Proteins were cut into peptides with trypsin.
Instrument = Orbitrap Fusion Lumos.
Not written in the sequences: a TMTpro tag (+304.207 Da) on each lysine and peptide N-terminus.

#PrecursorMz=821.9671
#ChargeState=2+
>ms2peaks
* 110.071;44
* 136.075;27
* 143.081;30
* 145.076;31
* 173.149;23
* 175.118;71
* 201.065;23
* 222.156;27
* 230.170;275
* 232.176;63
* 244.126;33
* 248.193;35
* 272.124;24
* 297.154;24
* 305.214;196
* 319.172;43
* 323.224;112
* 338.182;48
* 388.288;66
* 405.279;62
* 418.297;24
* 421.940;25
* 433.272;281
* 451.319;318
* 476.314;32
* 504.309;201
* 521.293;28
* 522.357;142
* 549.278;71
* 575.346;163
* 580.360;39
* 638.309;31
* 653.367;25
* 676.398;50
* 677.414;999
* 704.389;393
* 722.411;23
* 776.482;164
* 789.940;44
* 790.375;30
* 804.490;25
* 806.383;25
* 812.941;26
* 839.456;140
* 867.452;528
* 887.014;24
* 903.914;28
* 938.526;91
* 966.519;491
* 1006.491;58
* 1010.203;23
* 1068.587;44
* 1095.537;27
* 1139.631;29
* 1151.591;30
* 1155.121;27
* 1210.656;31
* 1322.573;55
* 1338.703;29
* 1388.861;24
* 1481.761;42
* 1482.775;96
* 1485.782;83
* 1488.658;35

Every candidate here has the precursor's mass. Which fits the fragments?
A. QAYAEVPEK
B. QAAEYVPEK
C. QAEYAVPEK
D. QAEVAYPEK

Selected: B, QAAEYVPEK.

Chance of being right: 99%
Labelled peaks:
- 136.075: immonium Y
- 143.081: internal AA
- 272.124: internal AAE
- 305.214: whole tag
- 405.279: a1
- 433.272: b1
- 451.319: y1
- 476.314: a2
- 504.309: b2
- 575.346: b3
- 580.360: y2
- 676.398: a4
- 677.414: y3
- 704.389: b4
- 776.482: y4
- 839.456: a5
- 867.452: b5
- 938.526: a6
- 966.519: b6
- 1068.587: y6
- 1139.631: y7
- 1210.656: y8